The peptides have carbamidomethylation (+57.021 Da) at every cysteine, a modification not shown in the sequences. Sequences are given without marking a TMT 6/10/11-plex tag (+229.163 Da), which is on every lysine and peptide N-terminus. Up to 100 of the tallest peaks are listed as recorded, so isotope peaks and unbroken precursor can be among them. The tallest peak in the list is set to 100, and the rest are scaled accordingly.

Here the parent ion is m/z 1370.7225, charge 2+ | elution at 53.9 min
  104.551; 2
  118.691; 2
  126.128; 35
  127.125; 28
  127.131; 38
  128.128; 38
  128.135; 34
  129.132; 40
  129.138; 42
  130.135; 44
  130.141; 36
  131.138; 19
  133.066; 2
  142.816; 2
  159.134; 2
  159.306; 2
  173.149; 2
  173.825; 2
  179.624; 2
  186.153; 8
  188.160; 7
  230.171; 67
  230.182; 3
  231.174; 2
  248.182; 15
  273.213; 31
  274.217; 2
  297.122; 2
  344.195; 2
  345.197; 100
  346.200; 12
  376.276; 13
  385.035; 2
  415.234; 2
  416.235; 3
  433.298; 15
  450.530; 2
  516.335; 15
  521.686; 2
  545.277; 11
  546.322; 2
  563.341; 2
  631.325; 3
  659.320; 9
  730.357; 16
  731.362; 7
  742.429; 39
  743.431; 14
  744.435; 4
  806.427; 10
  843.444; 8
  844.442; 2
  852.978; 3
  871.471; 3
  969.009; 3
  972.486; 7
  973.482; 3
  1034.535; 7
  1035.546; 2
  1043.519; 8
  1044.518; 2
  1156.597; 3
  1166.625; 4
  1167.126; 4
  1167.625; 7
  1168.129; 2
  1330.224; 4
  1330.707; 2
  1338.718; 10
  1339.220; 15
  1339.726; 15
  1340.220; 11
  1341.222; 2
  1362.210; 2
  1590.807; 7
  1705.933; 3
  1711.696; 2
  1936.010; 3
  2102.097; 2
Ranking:
- N[Deamidated]AENAIEALKEYEPEM[Oxidation]GK - 0.70
- N[Deamidated]AENAIEALKEYEP[Oxidation]EMGK - 0.30
These differ only in where the modification sits.
Precursor neutral mass: 2739.430 Da
Marked peaks under the best match: 376.28 -> y1 | 433.30 -> y2 | 806.43 -> y5 | 345.20 -> b1 | 416.24 -> b2 | 545.28 -> b3 | 659.32 -> b4 | 730.36 -> b5 | 843.44 -> b6 | 972.49 -> b7 | 1043.52 -> b8 | 1156.60 -> b9 | 516.34 -> y3-CH4SO | 742.43 -> y5-CH4SO | 871.47 -> y6-CH4SO | 1034.54 -> y7-CH4SO | 631.33 -> a4 | 1338.72 -> precursor-CH4SO++ | 1362.21 -> precursor-NH3++ | 230.17 -> tag ion | 126.13 -> tag reporter | 127.13 -> tag reporter | 127.13 -> tag reporter | 128.13 -> tag reporter | 128.14 -> tag reporter | 129.13 -> tag reporter | 129.14 -> tag reporter | 130.14 -> tag reporter | 130.14 -> tag reporter | 131.14 -> tag reporter | 231.17 -> tag ion isotope | 346.20 -> b1 isotope | 731.36 -> b5 isotope | 743.43 -> y5-CH4SO isotope | 744.44 -> y5-CH4SO 2nd isotope | 844.44 -> b6 isotope | 973.48 -> b7 isotope | 1035.55 -> y7-CH4SO isotope | 1044.52 -> b8 isotope | 1339.22 -> precursor-CH4SO++ isotope | 1339.73 -> precursor-CH4SO++ 2nd isotope | 1340.22 -> precursor-CH4SO++ 3rd isotope

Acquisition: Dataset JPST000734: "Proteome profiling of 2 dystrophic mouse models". Species: Mus musculus. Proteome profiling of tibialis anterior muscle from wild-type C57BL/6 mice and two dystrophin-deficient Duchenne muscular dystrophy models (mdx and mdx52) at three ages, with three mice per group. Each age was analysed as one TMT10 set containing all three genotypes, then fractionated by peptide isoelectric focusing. The proteins were cleaved with trypsin. The peptide ions were fragmented by HCD; the mass spectrometer was Q Exactive.